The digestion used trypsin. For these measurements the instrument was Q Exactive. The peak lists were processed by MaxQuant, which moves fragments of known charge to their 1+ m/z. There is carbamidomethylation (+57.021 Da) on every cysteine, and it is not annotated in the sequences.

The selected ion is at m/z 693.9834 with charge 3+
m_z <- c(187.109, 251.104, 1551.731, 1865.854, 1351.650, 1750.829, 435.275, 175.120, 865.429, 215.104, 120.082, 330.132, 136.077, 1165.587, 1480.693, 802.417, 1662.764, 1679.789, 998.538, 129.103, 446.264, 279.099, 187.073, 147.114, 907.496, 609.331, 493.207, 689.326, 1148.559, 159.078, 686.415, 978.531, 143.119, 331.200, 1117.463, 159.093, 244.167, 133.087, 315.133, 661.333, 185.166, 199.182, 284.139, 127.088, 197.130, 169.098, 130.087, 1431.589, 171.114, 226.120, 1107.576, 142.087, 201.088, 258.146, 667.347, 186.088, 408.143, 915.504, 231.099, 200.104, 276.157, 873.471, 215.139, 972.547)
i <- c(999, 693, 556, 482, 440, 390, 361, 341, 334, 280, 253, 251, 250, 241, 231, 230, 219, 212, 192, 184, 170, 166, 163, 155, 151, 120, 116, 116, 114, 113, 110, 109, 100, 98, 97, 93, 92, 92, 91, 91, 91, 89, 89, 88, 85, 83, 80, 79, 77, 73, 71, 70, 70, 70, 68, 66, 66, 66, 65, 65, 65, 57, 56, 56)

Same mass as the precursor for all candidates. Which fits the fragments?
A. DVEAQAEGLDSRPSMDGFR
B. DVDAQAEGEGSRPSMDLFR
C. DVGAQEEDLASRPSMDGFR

B. Matched ions (b and y): 3 for A, 12 for B and 5 for C.

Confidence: almost certain
Assignments: 120.082 (F immonium); 159.078 (internal-DA-28); 175.120 (y1); 187.073 (internal-DA); 187.109 (a2); 200.104 (internal-AQ); 201.088 (internal-AE); 215.104 (b2); 315.133 (internal-DAQ); 330.132 (b3); 435.275 (y3); 865.429 (y7); 1148.559 (y10-17); 1165.587 (y10); 1351.650 (y12); 1480.693 (y13); 1551.731 (y14); 1662.764 (y15-17); 1679.789 (y15); 1750.829 (y16); 1865.854 (y17)